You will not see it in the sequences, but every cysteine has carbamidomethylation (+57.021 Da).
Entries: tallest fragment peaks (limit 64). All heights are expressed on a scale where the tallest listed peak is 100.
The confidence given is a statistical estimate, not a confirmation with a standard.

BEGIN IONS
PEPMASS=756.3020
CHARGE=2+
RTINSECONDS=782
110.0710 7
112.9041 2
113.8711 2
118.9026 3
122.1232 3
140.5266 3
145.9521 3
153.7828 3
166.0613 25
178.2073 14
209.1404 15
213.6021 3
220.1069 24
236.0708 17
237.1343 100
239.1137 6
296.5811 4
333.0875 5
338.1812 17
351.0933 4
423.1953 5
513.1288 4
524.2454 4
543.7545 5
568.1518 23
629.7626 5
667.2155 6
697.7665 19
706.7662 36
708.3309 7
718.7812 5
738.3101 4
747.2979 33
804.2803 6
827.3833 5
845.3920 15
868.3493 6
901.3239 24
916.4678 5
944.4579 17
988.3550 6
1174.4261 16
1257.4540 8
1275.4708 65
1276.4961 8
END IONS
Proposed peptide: VHTGESPHVCGDCG - near certain
Modifications: only the fixed ones; Chemical formula: C59H90N20O23S2; Theoretical neutral mass: 1510.5929 Da; Mass error: -2.3 ppm; Share of listed intensity explained: 82%; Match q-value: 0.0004; Observed mass: 1510.589 Da; Cleavage: one end was not made by the enzyme; Residues the ladder does not order: G4-E5, C10-G11
Annotated peaks:
imm(H): 110.0710
a(2)+: 209.1404
y(2)+: 236.0708
b(2)+: 237.1343
internal-HT: 239.1137
y(3)-H2O+: 333.0875
b(3)+: 338.1812
y(3)+: 351.0933
b(8)++: 423.1953
b(5)+: 524.2454
b(10)-H2O++: 543.7545
y(5)+: 568.1518
b(12)-H2O++: 629.7626
y(6)+: 667.2155
y(13)-H2O++: 697.7665
y(13)++: 706.7662
b(7)+: 708.3309
b(13)++: 718.7812
p-H2O++: 747.2979
y(7)+: 804.2803
b(8)-H2O+: 827.3833
b(8)+: 845.3920
y(8)+: 901.3239
a(9)+: 916.4678
b(9)+: 944.4579
y(9)+: 988.3550
y(11)+: 1174.4261
y(12)-H2O+: 1257.4540
y(12)+: 1275.4708

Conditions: Conditions of this sample: run type: standard; material: synthetic tryptic peptide pool. Instrument: Orbitrap Fusion ETD (fragmentation by HCD). Sample: chemically synthesised peptides.